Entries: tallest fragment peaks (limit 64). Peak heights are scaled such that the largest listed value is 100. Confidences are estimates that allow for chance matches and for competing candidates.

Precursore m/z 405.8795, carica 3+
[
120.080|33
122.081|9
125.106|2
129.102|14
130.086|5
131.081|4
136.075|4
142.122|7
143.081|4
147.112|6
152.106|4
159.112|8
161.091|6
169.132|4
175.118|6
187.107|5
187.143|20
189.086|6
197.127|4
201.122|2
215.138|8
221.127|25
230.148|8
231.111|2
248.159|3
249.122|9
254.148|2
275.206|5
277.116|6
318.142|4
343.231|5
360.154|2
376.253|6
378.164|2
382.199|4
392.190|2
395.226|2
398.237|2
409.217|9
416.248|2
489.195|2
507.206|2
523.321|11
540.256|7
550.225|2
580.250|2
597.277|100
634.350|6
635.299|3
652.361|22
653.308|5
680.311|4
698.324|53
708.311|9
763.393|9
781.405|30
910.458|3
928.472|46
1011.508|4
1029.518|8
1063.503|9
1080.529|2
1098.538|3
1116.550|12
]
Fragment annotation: 120.080 immonium F; 129.102 y1-H2O; 130.086 y1-NH3; 147.112 y1; 159.112 a2; 187.107 b2; 275.206 y2; 360.154 int(TFE-H2O); 376.253 y3; 378.164 int(TFE); 382.199 y6-H2O 2+; 507.206 int(TFEE); 523.321 y4; 634.350 y5-H2O; 652.361 y5; 763.393 y6-H2O; 781.405 y6; 910.458 y7-H2O; 928.472 y7; 1011.508 y8-H2O; 1029.518 y8; 1098.538 y9-H2O; 1116.550 y9
ID: VSTFEEFTKK, probability 99%
Mods: none
Calculated monoisotopic mass: 1214.6183 Da
Intensity explained: 40%
Cleavages seen: 9 of 9
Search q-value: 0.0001
Observed mass: 1214.617 Da
Order not fixed by the main ion series: none

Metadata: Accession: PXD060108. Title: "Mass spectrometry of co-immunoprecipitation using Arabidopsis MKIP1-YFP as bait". The sample analysed here came from Arabidopsis thaliana. Sample conditions: strain: Col-0; extract: anti-YFP co-immunoprecipitate. Digest: trypsin. Acquisition was done on Q Exactive. Where isotope peaks gave a fragment's charge, it was converted to its singly charged m/z.